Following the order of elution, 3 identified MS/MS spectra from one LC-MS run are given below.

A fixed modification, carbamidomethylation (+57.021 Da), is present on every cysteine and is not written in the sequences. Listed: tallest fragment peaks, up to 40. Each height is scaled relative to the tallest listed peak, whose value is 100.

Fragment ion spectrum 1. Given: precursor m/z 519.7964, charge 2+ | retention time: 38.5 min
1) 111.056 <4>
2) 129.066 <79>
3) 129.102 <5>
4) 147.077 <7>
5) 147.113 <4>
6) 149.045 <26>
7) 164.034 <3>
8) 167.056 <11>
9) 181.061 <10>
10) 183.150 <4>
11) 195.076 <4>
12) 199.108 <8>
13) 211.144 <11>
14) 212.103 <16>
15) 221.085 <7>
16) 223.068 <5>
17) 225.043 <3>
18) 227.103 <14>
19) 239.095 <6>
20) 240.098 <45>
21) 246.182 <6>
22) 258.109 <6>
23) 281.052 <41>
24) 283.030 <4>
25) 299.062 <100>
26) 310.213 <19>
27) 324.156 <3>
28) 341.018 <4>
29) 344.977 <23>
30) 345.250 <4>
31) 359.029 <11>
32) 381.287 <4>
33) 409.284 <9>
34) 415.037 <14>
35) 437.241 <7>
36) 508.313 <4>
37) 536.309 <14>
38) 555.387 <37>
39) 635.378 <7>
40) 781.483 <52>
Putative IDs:
* (ac)-SQPEPLVVK (firm, 99%)
Molecular formula: C47H79N11O15; Monoisotopic mass: 1037.5757 Da; Matched intensity: 34%
Ion assignments:
147.113 → y1
246.182 → y2
345.250 → y3
555.387 → y5
781.483 → y7
258.109 → b2
129.102 → y1-H2O
240.098 → b2-H2O
310.213 → PLV internal
324.156 → PEP internal
409.284 → PLVV internal
437.241 → PEPL internal
536.309 → PEPLV internal
635.378 → PEPLVV internal

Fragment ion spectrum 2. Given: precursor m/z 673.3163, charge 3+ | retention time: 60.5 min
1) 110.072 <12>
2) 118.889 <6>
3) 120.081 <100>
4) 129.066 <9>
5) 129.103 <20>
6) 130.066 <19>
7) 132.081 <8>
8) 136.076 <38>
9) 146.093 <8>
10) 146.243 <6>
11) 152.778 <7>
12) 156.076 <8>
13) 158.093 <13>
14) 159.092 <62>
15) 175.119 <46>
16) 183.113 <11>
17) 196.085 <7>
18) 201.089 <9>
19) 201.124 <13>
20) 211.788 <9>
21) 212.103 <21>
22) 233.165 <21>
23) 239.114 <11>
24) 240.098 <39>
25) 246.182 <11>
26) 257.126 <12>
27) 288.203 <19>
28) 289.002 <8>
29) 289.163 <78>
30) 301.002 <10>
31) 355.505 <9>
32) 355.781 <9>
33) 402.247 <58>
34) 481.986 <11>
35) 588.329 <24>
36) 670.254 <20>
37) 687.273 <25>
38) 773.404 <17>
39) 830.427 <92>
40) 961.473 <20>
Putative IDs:
* WDAENAIQQMGGQWLGGR via the M+1 peak (good, 85%)
Molecular formula: C87H129N27O27S; Monoisotopic mass: 2015.9272 Da; Matched intensity: 52%
Ion assignments:
175.119 → y1
289.163 → y3
402.247 → y4
588.329 → y5
773.404 → y7
830.427 → y8
961.473 → y9
687.273 → b6
158.093 → y1-NH3
670.254 → b6-NH3
201.089 → AE internal
257.126 → QQ internal
159.092 → imm. W

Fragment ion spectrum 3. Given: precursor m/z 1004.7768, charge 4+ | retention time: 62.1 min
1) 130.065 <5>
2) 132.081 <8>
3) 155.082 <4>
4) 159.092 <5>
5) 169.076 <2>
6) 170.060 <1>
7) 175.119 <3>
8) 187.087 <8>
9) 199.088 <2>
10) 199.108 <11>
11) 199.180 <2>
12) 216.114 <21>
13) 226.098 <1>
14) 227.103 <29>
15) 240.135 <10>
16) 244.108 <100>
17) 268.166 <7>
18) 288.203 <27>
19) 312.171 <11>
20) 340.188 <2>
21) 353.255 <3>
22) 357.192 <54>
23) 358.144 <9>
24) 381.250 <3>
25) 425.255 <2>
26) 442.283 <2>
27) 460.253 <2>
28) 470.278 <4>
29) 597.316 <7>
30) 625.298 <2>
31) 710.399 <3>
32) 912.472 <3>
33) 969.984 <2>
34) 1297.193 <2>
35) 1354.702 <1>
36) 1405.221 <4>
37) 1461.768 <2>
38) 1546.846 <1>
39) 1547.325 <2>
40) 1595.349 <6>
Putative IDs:
* GWLLPEMPGLITDILLSLDDRFLYFSNWLHGDLR (good, 90%)
Molecular formula: C189H283N45O50S; Monoisotopic mass: 4015.0706 Da; Matched intensity: 84%
Ion assignments:
175.119 → y1
288.203 → y2
460.253 → y4
597.316 → y5
710.399 → y6
912.472 → y14^2+
969.984 → y15^2+
1297.193 → y21^2+
1354.702 → y22^2+
1405.221 → y23^2+
1461.768 → y24^2+
1595.349 → y27^2+
244.108 → b2
357.192 → b3
470.278 → b4
226.098 → b2-H2O
216.114 → a2
442.283 → a4
155.082 → PG internal
199.108 → PE-CO internal
227.103 → PE internal
268.166 → PGL internal
340.188 → LPE internal
358.144 → PEM internal
381.250 → PGLI internal
159.092 → imm. W

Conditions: The origin of the sample is Homo sapiens. Proteins were cut into peptides with trypsin. Peptide fragmentation: HCD.